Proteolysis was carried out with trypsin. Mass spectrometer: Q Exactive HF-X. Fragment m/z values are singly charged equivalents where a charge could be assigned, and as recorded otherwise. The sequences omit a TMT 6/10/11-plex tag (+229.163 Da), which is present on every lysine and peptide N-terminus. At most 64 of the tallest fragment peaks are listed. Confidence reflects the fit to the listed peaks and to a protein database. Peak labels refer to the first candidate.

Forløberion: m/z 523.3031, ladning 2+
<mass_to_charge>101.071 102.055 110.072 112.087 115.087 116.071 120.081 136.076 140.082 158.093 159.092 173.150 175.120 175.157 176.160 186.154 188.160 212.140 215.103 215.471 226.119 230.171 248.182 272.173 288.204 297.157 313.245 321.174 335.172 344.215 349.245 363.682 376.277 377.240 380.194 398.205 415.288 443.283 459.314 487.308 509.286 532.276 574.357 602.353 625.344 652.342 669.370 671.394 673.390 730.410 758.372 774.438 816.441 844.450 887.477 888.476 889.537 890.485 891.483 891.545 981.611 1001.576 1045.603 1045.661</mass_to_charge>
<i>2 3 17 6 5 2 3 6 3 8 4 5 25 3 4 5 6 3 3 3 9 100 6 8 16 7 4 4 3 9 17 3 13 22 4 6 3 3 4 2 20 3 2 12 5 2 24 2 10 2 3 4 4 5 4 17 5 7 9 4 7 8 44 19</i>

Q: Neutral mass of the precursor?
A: Computed: 1044.592 Da. Method: (m/z − 1.00728) × 2.

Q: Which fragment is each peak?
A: 175.120 [y1 +R], 272.173 [y2 +P], 669.370 [y6], 377.240 [b1 +F], 602.353 [b3 +PQ], 673.390 [b4 +A], 774.438 [b5 +T], 158.093 [y1-NH3], 652.342 [y6-NH3], 349.245 [a1], 574.357 [a3], 1045.603 [parent], 297.157 [int(PQA)], 398.205 [int(PQAT)], 101.071 [immonium Q], 112.087 [immonium R-NH3], 120.081 [immonium F], 230.171 [tag ion]

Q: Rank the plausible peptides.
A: FPQATPR
Probability correct: 0.90
Not ruled out: nothing close

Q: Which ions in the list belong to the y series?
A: y1, y2 and y6.

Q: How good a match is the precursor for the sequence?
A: The calculated m/z equals 523.3032; accordingly, the error equals -0.3 ppm.

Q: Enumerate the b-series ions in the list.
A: b1, b3, b4 and b5.